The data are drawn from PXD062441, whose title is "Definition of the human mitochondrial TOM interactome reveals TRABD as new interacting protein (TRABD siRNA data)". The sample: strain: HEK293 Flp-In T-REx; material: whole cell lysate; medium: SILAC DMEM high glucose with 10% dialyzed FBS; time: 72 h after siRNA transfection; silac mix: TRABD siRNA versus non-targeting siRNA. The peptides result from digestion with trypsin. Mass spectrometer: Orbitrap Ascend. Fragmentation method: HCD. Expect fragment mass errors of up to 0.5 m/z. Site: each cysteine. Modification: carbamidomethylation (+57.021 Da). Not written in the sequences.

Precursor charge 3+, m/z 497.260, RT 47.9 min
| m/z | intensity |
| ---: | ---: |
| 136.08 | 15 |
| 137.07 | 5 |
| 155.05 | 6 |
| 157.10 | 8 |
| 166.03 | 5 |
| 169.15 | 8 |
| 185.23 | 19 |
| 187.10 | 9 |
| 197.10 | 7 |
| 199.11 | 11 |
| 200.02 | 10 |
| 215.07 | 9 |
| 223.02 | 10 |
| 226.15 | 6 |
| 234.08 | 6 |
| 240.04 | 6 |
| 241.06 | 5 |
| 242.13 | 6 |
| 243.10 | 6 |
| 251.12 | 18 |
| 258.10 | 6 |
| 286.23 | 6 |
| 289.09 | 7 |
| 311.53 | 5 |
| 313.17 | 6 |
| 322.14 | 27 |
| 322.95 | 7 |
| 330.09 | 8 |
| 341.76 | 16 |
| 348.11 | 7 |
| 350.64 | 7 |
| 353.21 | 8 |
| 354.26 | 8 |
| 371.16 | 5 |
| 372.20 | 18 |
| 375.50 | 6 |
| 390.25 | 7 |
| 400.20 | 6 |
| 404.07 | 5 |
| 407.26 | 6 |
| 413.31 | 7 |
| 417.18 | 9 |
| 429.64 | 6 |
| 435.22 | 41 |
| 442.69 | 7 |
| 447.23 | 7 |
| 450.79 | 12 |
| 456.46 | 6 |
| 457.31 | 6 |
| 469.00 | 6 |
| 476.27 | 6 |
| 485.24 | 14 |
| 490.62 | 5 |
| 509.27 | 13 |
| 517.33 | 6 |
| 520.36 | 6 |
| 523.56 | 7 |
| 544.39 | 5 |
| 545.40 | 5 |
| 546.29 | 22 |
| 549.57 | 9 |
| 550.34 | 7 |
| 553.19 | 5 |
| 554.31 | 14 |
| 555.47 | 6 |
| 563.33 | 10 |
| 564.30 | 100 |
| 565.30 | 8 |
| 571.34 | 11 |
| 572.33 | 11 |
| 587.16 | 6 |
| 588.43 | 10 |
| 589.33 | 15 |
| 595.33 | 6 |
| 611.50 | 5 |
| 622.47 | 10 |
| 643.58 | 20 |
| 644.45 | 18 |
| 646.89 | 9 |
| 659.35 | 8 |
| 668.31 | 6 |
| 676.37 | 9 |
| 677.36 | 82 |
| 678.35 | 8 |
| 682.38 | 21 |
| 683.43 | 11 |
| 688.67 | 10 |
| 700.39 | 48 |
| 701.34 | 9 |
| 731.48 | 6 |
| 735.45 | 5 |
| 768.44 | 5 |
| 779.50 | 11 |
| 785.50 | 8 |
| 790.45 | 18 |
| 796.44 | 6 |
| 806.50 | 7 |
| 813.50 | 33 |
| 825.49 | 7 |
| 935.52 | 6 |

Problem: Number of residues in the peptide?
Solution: Its length is 12 residues.

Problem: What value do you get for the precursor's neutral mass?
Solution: 1488.758 Da, obtained as 3 × (m/z − 1.00728).

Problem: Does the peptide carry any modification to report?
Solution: Yes, record a heavy SILAC label on R12.

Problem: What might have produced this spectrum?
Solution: IHAYSQLLESYR(+10)
Estimated confidence: almost certain

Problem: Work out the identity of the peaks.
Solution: y1 = 185.23, y2 = 348.11, y3 = 435.22, y4 = 564.30, y5 = 677.36, y6 = 790.45, b2 = 251.12, b3 = 322.14, b4 = 485.24, b5 = 572.33, b6 = 700.39, b7 = 813.50, b7^2+ = 407.26, y4-H2O = 546.29, y5-H2O = 659.35, b5-H2O = 554.31, b6-H2O = 682.38, b6-H2O^2+ = 341.76, immonium Y = 136.08, b5-H2O M+1 = 555.47, y4 M+1 = 565.30, y5 M+1 = 678.35, b6-H2O M+1 = 683.43, b6 M+1 = 701.34

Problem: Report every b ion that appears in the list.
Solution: b2, b3, b4, b5, b6 and b7.